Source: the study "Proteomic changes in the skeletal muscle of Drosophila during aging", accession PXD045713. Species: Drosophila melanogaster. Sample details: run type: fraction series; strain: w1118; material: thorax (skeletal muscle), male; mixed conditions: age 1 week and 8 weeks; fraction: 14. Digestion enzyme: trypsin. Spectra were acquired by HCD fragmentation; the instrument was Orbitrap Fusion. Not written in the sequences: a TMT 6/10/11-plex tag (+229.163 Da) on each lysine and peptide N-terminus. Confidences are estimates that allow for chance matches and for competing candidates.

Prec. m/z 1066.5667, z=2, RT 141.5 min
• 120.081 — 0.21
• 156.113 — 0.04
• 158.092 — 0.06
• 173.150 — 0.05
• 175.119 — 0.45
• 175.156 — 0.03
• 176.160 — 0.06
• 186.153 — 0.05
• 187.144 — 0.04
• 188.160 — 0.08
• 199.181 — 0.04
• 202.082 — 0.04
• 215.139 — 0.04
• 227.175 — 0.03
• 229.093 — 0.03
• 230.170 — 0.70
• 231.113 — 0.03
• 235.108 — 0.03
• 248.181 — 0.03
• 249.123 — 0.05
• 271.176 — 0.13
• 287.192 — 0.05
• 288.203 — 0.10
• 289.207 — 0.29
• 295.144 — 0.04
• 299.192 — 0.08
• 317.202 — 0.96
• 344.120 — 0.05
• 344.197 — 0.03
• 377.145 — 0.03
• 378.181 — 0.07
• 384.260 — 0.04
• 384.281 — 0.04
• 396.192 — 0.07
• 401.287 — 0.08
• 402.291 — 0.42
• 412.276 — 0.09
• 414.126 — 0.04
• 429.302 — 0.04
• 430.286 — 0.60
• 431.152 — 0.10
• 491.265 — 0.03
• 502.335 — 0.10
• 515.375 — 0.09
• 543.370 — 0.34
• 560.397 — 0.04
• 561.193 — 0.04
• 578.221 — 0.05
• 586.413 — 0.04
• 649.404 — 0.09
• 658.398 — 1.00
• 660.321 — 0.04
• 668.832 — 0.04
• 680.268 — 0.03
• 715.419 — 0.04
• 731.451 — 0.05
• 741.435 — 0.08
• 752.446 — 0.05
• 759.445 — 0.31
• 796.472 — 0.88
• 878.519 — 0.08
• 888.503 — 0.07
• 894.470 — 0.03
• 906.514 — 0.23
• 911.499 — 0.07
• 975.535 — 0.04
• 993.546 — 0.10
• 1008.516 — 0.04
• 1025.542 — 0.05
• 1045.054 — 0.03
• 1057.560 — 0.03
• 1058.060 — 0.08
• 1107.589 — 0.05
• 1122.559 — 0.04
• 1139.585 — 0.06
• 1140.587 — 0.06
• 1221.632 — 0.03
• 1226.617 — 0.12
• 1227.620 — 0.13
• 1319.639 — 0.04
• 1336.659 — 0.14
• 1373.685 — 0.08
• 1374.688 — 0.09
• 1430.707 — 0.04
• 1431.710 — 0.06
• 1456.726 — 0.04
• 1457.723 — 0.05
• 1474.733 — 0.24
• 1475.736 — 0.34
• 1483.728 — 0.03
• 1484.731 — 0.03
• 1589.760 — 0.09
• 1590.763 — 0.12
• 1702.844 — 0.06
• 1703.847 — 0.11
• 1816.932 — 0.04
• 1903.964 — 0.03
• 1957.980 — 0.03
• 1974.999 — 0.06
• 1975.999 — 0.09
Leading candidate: SILDTFSNNDFFTILR
Reliability: confident
Formula: C95[13C]4H151N22[15N]O29 | Calculated monoisotopic mass: 2131.1153 Da | Bonds covered: 15 of 15 | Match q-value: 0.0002 | Species: Drosophila melanogaster | Residues the ladder does not order: none
Ion assignments: y1 = 175.119, y2 = 288.203, y3 = 401.287, y4 = 502.335, y5 = 649.404, y6 = 796.472, y7 = 911.499, y8 = 1025.542, y9 = 1139.585, y10 = 1226.617, y11 = 1373.685, y12 = 1474.733, y13 = 1589.760, y14 = 1702.844, b1 = 317.202, b2 = 430.286, b3 = 543.370, b4 = 658.398, b5 = 759.445, b6 = 906.514, b7 = 993.546, b8 = 1107.589, b9 = 1221.632, b10 = 1336.659, b11 = 1483.728, y1-NH3 = 158.092, y2-NH3 = 271.176, y3-NH3 = 384.260, y7-NH3 = 894.470, y8-NH3 = 1008.516, y9-NH3 = 1122.559, y12-H2O = 1456.726, b2-H2O = 412.276, b5-H2O = 741.435, b6-H2O = 888.503, b7-H2O = 975.535, b10-NH3 = 1319.639, a1 = 289.207, a2 = 402.291, a3 = 515.375, a5 = 731.451, a6 = 878.519, precursor-H2O^2 = 1057.560, precursor-NH3^2 = 1058.060, int. TI-CO = 187.144, int. IL-CO = 199.181, int. SN = 202.082, int. TI = 215.139, int. IL = 227.175, int. NN = 229.093, int. TF-H2O = 231.113, int. FS = 235.108, int. TF = 249.123, int. FF = 295.144, int. NND = 344.120, int. NDF = 377.145, int. FFT-H2O = 378.181, int. FFT = 396.192, int. SNND = 431.152, imm(F) = 120.081, cleaved tag = 230.170, y9+i = 1140.587, y10+i = 1227.620, y11+i = 1374.688, y12-H2O+i = 1457.723, y12+i = 1475.736, b11+i = 1484.731, y13+i = 1590.763, y14+i = 1703.847